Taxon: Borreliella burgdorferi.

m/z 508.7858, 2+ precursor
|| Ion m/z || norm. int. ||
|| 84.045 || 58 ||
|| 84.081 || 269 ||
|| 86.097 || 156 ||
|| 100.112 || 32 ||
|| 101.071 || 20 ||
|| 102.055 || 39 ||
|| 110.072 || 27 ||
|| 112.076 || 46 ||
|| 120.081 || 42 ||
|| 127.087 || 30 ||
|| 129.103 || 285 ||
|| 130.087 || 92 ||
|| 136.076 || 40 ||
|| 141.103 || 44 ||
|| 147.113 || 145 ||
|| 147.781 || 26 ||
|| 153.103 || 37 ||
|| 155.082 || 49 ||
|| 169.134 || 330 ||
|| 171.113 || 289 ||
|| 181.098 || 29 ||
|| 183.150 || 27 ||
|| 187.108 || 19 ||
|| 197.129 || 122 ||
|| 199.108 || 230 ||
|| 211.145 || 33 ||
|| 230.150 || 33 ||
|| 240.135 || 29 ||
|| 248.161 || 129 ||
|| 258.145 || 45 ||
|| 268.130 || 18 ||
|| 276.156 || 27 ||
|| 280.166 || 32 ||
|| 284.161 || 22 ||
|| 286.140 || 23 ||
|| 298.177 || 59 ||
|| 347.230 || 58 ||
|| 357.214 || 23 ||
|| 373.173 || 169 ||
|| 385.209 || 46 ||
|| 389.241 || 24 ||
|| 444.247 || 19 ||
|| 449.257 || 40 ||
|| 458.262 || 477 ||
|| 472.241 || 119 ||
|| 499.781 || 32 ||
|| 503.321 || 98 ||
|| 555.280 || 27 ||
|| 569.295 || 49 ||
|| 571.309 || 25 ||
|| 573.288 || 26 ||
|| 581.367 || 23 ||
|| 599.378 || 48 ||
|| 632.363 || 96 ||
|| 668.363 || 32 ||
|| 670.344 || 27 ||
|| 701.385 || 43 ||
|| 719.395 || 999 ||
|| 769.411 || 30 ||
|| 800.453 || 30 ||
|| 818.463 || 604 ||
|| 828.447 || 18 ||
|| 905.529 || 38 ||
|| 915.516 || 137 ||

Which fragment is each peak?
147.11 [y1]; 258.15 [y4++]; 719.40 [y6]; 818.46 [y7]; 199.11 [b2]; 298.18 [b3]; 129.10 [y1-H2O]; 130.09 [y1-NH3]; 555.28 [y5-NH3]; 181.10 [b2-H2O]; 280.17 [b3-H2O]; 171.11 [a2]; 499.78 [prec-H2O++]; 84.08 [immonium K-NH3]; 120.08 [immonium F]

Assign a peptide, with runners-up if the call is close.
  (ac)-GVVFGRPN(deam)K (prob. 0.90)

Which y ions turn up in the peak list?
y1, y4, y6 and y7.

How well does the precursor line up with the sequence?
theoretical_mz=508.7798; error=+11.8 ppm.

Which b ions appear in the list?
b2 and b3.